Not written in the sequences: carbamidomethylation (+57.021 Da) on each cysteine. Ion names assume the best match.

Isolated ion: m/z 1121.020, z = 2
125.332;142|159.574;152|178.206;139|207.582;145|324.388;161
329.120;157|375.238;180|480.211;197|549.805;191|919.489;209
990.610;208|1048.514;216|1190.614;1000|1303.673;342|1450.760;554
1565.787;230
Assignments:
ion	m/z
y3	375.238
y9	919.489
y10	1048.514
y12	1190.614
y13	1303.673
y14	1450.760
y15	1565.787
Putative IDs:
- EAAEM[Oxidation]QDFLAAETGALSDSLR	very likely, 90%
Theoretical neutral mass: 2240.0267 Da
Measured neutral mass: 2240.025 Da

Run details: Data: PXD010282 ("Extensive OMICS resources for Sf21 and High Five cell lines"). Species in the dataset: Spodoptera frugiperda and Trichoplusia ni. Sample conditions: strain: High Five; material: cells; extract: tryptic peptides, high pH reversed-phase prefractionated; method: MaxQuant Andromeda peak list, HCD FTMS. Proteins were subjected to digestion with trypsin. Note that fragments of known charge are reported as if singly charged.